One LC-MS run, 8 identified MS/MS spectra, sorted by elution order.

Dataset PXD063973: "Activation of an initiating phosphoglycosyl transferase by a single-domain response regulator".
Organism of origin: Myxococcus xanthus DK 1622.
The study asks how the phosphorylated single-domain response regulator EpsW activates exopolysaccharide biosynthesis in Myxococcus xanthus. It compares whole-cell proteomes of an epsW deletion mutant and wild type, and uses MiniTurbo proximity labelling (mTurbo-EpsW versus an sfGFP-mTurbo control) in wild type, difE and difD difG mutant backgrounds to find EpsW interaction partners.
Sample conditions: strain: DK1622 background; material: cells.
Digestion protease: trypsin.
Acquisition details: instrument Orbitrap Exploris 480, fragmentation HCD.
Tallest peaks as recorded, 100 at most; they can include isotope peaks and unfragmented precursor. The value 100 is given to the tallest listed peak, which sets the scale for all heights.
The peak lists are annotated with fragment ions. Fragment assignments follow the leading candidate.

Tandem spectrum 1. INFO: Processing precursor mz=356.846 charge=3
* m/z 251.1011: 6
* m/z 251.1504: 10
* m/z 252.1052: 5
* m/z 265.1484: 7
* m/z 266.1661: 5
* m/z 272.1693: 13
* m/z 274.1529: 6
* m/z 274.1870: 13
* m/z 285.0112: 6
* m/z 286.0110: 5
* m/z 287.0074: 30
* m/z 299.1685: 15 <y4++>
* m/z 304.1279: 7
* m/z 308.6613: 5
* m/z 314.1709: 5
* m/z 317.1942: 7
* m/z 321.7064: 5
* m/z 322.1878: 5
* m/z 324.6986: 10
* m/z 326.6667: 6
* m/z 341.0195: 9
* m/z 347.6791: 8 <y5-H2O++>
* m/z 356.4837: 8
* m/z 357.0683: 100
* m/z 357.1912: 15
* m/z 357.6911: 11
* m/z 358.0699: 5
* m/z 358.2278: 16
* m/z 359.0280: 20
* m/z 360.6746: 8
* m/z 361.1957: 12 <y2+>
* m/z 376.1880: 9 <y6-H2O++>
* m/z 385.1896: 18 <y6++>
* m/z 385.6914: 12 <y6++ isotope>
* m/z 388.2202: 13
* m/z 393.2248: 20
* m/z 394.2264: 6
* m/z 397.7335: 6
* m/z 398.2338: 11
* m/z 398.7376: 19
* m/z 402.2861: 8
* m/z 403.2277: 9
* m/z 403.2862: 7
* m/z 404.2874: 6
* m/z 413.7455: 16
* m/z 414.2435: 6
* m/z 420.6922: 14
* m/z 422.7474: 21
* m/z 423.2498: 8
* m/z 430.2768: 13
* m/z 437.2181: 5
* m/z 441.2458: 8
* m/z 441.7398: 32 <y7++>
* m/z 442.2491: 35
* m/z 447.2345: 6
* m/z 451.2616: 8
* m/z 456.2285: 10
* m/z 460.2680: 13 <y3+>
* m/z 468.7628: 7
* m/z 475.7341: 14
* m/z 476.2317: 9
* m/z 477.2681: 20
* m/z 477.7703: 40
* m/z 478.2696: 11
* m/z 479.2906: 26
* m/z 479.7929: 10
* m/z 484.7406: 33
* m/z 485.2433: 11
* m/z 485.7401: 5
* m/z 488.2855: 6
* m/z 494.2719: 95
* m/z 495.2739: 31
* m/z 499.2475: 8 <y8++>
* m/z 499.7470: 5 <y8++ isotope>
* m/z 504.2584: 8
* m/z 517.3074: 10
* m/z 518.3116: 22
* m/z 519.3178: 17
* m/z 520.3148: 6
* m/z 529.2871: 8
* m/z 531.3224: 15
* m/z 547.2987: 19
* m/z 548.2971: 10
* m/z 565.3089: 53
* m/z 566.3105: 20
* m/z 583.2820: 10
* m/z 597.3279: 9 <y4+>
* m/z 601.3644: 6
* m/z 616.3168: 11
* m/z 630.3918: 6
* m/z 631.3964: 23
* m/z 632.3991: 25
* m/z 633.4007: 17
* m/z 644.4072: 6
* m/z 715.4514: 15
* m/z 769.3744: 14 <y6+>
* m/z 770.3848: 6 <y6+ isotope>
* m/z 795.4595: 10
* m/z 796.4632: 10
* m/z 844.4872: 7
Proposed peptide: ADLGDHVWR
How sure: fairly high
Share of listed intensity explained: 11% | Residues the ladder does not order: G4-D5, W8-R9
Another precursor seems to contribute: IIEAIKEVR, 3+, precursor 357.56. Ions: y2+ 274.1870, y3+ 403.2277, y4+ 531.3224, y5+ 644.4072, y6+ 715.4514, y7+ 844.4872

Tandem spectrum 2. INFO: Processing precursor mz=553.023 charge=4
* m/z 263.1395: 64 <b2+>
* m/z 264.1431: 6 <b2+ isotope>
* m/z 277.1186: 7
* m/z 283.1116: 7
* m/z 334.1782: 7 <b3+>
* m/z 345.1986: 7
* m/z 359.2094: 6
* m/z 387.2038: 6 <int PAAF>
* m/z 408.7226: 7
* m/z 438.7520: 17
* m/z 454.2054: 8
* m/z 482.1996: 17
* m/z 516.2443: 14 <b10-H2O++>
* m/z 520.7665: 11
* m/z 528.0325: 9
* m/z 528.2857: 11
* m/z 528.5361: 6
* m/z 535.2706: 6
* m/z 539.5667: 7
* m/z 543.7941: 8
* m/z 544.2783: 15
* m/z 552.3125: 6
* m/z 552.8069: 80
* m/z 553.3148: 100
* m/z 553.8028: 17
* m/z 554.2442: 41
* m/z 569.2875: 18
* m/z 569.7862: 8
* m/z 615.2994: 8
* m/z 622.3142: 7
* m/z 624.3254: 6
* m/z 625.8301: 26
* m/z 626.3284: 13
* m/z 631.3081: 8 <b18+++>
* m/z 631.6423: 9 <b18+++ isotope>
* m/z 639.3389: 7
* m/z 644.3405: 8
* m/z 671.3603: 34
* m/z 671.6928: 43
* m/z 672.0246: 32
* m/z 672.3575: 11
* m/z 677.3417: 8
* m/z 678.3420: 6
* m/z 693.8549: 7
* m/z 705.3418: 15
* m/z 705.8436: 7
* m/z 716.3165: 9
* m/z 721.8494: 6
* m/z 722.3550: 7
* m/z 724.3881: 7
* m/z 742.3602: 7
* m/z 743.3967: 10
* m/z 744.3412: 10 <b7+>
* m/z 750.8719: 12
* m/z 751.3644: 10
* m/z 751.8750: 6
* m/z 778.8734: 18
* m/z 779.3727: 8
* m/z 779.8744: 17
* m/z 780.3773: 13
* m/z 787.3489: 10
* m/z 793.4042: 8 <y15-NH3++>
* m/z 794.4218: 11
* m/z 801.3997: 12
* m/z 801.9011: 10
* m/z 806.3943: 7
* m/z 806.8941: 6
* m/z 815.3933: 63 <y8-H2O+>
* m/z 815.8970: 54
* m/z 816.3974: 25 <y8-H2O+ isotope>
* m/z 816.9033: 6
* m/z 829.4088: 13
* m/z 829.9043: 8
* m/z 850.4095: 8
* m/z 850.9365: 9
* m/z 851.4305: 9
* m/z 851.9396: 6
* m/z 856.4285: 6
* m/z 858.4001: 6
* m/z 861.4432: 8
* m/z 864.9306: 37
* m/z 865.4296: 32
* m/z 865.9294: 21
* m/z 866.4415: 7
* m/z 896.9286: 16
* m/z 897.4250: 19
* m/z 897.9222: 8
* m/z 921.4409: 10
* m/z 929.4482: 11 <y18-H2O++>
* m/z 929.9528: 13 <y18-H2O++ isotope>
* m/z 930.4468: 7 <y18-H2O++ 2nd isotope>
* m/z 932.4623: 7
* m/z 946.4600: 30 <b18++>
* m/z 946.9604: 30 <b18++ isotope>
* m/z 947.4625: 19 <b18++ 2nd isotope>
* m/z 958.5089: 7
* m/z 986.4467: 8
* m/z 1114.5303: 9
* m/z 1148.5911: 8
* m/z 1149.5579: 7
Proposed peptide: VYAGDTHPHAAQKPAAFEVEA
How sure: fairly high
Share of listed intensity explained: 22% | Residues the ladder does not order: V1-Y2, G4-H7, P8-E18, V19-A21

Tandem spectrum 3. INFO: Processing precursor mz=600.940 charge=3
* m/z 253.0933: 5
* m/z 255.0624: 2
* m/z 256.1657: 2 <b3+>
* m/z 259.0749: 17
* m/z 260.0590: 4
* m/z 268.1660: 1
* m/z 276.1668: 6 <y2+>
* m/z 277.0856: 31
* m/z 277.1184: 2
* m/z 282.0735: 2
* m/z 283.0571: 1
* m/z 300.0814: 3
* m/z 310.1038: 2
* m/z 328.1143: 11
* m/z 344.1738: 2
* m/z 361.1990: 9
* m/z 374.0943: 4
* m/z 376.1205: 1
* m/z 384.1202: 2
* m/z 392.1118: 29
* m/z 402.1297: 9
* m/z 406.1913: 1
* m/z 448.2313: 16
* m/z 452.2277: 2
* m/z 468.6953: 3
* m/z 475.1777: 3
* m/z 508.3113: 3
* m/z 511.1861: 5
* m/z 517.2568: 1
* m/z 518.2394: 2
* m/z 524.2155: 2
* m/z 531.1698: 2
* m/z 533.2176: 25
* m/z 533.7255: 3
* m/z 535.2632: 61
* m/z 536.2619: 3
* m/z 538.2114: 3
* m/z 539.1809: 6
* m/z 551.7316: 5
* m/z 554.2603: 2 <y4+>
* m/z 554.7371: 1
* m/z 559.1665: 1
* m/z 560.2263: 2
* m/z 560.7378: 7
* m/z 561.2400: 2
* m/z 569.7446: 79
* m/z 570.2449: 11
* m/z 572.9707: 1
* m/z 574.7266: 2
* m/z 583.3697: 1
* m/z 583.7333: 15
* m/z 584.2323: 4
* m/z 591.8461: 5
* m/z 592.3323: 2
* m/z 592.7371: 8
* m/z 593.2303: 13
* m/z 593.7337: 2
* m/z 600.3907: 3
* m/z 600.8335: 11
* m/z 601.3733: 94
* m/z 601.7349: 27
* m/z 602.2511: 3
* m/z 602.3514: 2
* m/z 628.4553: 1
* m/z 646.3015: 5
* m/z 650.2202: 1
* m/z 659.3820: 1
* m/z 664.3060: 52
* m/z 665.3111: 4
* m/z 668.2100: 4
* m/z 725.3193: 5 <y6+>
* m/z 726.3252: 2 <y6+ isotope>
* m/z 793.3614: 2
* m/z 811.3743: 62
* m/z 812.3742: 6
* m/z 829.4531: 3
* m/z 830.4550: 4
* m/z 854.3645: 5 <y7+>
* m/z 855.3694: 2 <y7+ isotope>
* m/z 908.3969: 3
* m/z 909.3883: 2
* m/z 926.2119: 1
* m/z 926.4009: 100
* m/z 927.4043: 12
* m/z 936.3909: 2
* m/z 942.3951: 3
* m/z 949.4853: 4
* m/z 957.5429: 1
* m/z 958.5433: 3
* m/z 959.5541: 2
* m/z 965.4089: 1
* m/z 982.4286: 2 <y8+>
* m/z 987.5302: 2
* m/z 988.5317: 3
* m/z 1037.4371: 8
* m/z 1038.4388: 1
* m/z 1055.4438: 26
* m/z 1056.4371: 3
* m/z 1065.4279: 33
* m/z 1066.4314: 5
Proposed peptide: AALAEESFQEGNYDTR
How sure: fairly high
Share of listed intensity explained: 3% | Residues the ladder does not order: A1-L3, A4-F8, G11-N12, Y13-D14, T15-R16
Another precursor seems to contribute: M(ox)EDFESSWR, 2+, precursor 601.74. Ions: b2+ 277.0856, y2+ 361.1990, b3+ 392.1118, y3+ 448.2313, y4+ 535.2632, b4+ 539.1809, y5+ 664.3060, y6+ 811.3743, y7+ 926.4009, y8+ 1055.4438

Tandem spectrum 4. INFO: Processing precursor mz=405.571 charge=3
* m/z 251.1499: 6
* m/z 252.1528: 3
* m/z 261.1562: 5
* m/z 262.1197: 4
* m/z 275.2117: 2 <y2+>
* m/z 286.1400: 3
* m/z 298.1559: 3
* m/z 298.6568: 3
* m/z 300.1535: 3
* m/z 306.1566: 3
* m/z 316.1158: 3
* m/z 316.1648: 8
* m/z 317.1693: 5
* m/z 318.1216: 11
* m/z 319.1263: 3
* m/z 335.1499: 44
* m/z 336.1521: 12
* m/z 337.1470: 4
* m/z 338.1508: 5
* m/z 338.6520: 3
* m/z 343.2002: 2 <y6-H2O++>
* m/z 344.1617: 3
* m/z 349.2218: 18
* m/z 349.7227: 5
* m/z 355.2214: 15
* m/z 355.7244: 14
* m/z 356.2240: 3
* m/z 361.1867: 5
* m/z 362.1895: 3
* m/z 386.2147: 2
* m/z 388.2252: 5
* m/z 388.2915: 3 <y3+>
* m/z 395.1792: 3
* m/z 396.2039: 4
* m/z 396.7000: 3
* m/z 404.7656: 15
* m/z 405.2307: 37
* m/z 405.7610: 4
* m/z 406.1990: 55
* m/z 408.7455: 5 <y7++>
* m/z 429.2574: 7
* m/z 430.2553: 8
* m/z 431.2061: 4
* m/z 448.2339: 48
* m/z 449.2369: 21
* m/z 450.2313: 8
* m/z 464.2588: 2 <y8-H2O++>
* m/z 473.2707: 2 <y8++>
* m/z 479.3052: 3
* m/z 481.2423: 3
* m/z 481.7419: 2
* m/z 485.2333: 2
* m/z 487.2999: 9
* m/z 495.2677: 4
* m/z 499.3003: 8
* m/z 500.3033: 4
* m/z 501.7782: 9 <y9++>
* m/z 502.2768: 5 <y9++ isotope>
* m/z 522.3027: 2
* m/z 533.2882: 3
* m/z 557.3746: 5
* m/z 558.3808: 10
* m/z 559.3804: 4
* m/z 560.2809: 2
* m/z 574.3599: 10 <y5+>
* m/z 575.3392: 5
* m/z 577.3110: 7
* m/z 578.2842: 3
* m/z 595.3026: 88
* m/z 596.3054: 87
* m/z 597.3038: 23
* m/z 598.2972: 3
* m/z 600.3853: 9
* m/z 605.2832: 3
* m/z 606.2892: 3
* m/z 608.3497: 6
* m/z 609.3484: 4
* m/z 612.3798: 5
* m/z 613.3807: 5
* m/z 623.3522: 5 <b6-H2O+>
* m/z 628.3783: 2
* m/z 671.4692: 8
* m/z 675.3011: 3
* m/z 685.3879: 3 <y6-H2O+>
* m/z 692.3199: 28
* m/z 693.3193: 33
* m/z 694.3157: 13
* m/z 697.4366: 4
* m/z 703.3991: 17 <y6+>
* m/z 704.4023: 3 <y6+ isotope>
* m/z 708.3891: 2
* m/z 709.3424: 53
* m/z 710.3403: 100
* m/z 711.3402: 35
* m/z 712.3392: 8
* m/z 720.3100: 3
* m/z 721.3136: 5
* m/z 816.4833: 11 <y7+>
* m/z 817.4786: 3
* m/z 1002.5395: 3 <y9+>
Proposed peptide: LVGEIEADLKK
How sure: fairly high
Share of listed intensity explained: 8% | Residues the ladder does not order: L1-V2, A7-D8

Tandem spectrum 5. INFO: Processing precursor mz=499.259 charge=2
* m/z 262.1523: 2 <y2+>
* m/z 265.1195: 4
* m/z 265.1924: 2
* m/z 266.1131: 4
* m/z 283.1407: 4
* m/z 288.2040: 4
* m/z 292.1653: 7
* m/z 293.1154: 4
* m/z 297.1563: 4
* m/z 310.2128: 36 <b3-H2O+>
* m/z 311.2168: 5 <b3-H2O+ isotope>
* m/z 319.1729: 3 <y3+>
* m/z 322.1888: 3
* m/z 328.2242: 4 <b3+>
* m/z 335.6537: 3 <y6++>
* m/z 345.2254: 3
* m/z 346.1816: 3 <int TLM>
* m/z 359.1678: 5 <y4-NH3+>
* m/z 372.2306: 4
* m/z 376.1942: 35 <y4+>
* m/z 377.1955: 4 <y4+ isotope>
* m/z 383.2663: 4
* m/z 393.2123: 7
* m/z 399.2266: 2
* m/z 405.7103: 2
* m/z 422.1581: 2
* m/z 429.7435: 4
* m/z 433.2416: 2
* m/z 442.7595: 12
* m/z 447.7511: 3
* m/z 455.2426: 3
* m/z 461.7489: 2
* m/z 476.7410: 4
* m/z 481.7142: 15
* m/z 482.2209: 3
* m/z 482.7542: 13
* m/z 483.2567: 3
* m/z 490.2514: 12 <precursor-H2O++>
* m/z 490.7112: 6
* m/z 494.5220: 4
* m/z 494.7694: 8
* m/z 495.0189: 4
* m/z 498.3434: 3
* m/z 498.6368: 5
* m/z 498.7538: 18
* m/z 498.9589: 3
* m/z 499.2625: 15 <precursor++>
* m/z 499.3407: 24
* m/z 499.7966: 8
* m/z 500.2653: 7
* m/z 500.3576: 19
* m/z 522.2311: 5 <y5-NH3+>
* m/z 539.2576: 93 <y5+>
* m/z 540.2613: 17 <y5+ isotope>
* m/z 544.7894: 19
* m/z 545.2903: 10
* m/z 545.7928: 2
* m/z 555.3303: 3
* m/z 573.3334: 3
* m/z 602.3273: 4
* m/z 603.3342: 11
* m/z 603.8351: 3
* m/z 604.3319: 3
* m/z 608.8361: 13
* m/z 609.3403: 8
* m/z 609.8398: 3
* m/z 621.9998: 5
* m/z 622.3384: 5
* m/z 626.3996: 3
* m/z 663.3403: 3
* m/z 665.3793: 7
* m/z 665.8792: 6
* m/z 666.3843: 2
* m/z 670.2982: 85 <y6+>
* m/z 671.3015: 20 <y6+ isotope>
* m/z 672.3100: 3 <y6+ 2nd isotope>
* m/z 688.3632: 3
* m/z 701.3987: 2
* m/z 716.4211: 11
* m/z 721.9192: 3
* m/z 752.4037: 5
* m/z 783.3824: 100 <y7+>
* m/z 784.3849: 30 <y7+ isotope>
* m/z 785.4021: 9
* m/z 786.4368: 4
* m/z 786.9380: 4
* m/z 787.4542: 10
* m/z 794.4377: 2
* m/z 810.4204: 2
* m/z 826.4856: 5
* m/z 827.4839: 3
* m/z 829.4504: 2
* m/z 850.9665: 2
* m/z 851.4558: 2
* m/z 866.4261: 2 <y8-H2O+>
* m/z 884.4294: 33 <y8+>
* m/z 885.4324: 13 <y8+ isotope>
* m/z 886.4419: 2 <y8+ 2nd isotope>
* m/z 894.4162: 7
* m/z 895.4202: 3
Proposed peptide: LTLMYGGSR
How sure: high
Share of listed intensity explained: 55% | Residues the ladder does not order: S8-R9

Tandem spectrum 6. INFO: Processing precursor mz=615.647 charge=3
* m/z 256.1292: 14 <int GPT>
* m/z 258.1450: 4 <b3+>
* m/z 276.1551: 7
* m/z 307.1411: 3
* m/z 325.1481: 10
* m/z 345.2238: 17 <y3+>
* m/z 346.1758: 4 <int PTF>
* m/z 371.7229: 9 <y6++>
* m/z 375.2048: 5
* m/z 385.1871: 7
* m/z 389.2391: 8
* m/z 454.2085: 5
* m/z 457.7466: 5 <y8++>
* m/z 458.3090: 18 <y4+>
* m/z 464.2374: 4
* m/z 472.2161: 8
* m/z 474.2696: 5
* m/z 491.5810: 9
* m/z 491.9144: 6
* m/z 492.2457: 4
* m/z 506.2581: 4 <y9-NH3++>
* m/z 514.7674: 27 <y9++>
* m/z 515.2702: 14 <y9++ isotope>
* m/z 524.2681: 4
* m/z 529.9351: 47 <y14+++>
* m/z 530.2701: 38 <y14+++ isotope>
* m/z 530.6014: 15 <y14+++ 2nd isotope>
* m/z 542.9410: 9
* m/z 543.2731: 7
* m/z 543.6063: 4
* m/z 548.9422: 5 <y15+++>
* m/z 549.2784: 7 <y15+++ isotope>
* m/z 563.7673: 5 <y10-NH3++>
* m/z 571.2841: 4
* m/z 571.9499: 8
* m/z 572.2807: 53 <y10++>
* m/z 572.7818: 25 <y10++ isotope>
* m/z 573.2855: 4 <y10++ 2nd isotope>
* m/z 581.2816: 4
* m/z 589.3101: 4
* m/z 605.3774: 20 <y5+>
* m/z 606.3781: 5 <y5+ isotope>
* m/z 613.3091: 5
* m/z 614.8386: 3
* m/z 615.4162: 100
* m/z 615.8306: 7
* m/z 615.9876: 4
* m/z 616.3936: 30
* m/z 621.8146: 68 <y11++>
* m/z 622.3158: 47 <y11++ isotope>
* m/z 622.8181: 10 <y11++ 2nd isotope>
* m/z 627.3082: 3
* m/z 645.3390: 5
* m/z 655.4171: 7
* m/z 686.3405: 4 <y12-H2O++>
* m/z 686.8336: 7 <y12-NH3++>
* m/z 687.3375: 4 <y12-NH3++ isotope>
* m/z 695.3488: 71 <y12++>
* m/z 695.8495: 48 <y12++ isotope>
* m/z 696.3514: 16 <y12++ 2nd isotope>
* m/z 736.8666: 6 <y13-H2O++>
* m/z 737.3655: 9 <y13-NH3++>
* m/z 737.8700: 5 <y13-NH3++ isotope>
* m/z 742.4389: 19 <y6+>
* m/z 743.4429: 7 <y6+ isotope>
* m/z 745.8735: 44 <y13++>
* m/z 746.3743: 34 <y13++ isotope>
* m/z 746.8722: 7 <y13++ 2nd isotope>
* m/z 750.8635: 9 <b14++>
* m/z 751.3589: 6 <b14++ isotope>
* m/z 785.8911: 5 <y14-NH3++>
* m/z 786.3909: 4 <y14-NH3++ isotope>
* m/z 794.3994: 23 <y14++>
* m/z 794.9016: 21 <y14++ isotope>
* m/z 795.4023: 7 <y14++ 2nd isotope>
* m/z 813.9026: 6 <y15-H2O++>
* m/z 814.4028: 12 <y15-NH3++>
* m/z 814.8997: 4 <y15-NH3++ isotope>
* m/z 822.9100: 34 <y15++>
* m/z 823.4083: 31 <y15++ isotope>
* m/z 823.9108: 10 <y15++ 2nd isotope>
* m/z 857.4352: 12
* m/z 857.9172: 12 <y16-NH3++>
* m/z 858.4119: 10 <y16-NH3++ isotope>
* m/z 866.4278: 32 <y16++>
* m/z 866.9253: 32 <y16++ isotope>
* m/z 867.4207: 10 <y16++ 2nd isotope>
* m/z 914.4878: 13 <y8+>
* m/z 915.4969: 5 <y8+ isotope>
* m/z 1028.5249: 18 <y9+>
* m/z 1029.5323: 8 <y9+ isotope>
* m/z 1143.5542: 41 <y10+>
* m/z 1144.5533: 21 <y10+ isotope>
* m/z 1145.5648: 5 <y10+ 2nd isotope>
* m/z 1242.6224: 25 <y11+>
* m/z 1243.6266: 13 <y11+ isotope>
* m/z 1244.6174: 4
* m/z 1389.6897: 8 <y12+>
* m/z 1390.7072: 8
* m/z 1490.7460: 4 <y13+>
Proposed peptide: LSGPTFVDNGDHFLIGR
How sure: high
Share of listed intensity explained: 79% | Residues the ladder does not order: G10-D11, I15-R17

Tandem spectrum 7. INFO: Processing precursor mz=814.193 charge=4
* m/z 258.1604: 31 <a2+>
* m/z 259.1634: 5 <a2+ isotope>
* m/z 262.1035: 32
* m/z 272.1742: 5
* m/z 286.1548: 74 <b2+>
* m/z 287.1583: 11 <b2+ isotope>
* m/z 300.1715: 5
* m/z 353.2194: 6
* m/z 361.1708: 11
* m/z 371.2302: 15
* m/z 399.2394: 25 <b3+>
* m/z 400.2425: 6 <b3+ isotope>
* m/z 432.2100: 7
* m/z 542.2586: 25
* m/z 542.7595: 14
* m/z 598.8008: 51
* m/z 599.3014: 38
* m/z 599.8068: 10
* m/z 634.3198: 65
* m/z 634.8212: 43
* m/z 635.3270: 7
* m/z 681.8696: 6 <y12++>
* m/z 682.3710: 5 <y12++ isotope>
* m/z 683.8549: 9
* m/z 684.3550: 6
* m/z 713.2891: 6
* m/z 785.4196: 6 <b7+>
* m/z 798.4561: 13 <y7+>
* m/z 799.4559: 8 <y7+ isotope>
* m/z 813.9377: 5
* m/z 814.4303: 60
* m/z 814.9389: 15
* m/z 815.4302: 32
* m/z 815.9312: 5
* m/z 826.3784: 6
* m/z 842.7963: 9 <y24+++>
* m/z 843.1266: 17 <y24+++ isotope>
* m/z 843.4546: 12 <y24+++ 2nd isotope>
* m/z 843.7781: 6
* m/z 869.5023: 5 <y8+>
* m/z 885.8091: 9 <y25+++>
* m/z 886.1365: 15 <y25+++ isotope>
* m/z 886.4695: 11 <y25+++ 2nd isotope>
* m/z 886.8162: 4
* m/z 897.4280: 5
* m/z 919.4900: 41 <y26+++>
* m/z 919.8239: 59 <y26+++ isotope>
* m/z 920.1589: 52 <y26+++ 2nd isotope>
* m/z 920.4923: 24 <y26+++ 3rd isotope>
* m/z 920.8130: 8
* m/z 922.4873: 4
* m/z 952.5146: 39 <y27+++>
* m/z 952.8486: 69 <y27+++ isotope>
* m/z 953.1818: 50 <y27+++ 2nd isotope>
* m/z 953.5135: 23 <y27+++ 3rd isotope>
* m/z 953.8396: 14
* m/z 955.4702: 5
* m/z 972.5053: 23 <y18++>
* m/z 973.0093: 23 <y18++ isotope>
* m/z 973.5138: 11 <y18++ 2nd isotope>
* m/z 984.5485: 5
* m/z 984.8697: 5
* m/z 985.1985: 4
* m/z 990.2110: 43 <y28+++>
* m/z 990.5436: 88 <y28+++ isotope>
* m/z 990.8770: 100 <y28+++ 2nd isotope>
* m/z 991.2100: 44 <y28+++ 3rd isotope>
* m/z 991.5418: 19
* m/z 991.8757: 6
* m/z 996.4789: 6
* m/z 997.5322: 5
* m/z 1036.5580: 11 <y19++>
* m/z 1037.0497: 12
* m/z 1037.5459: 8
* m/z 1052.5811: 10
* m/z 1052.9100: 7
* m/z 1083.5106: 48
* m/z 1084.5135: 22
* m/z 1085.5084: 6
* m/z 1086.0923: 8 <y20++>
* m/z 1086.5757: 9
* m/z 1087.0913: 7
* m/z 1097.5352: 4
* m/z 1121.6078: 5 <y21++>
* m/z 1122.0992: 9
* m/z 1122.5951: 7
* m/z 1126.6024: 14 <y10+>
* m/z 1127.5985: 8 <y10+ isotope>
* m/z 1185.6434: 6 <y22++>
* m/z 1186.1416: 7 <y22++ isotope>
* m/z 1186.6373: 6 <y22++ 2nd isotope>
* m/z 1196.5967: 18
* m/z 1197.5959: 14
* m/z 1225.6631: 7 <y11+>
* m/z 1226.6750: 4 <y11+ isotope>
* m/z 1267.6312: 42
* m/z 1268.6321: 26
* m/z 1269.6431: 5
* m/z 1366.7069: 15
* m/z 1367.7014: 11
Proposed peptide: VWLVTEGVQAVKPGEQVAHVEQAPLWGLGR
How sure: high
Share of listed intensity explained: 55% | Residues the ladder does not order: V1-W2, P13-A18, E21-Q22, P24-R30
Another precursor seems to contribute: VGITPEGDWQIAVAGD, 2+, precursor 814.40. Ions: y3+ 262.1035, y4+ 361.1708, b4+ 371.2302, y5+ 432.2100, b10+ 1083.5106, b11+ 1196.5967, b12+ 1267.6312, b13+ 1366.7069

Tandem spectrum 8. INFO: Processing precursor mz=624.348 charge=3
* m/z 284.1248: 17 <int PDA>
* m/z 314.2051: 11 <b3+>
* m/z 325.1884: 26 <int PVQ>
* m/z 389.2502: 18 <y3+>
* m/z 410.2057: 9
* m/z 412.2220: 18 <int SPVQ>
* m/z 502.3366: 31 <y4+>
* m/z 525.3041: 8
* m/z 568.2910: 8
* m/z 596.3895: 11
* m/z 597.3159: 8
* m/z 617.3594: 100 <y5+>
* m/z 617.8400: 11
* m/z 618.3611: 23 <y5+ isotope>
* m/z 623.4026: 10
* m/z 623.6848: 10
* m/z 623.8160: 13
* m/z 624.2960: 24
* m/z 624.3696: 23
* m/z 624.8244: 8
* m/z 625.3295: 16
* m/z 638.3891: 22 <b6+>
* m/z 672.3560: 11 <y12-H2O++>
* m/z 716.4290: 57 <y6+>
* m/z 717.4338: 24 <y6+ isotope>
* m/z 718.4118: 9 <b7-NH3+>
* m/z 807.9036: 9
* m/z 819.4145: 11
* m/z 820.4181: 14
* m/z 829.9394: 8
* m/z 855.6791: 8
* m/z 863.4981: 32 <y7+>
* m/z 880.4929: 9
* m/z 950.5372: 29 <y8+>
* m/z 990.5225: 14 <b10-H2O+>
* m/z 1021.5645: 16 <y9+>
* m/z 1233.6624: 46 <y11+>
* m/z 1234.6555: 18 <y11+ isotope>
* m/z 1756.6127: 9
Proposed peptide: ILSPVQPDASFVDLLTR
How sure: high
Share of listed intensity explained: 70% | Residues the ladder does not order: I1-S3, P4-Q6, P7-D8, L15-R17